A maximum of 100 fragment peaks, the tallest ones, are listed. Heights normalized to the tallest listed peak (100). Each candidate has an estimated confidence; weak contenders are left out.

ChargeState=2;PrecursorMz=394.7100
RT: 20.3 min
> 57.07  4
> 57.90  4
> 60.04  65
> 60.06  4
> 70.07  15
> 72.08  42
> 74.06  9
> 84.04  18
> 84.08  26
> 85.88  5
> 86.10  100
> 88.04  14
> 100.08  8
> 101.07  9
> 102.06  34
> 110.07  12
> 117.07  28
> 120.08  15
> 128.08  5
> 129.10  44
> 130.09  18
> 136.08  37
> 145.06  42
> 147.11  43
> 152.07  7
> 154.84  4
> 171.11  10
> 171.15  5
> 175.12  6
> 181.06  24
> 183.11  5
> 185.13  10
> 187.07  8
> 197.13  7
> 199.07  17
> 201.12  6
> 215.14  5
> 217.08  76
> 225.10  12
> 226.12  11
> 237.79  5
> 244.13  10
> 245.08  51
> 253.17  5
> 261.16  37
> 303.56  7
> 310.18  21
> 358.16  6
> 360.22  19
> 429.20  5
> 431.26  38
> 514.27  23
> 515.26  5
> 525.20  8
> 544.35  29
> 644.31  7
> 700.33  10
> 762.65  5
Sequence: DELAVNK (99%)
Modified residues: none
Monoisotopic mass: 787.4076 Da
Error: -2.7 ppm
Explained intensity: 57%
Bond coverage: 5 of 6
Organism: Bos taurus
Observed mass: 787.405 Da
Stretches of unproven order: D1-E2
Fragment assignments:
Imm-L/I 86.10
a2 217.08
b2 245.08
y1-H2O 129.10
y1 147.11
Imm-V 72.08
y4 431.26
y2 261.16
Imm-E 102.06
y5 544.35
Imm-K-NH3 84.08
y3 360.22
Imm-E-H2O 84.04
y1-NH3 130.09
a1 88.04
y2-NH3 244.13
int LA 185.13
int AV 171.11
b3 358.16
b4 429.20

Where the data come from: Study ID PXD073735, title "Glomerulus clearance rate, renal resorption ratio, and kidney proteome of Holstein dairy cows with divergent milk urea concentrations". Species: Bos taurus. Conditions of this sample: strain: German Holstein; material: kidney cortex and medulla; medium: total mixed ration, 15% crude protein. The sample was digested using trypsin. The peptides were measured on Q Exactive HF.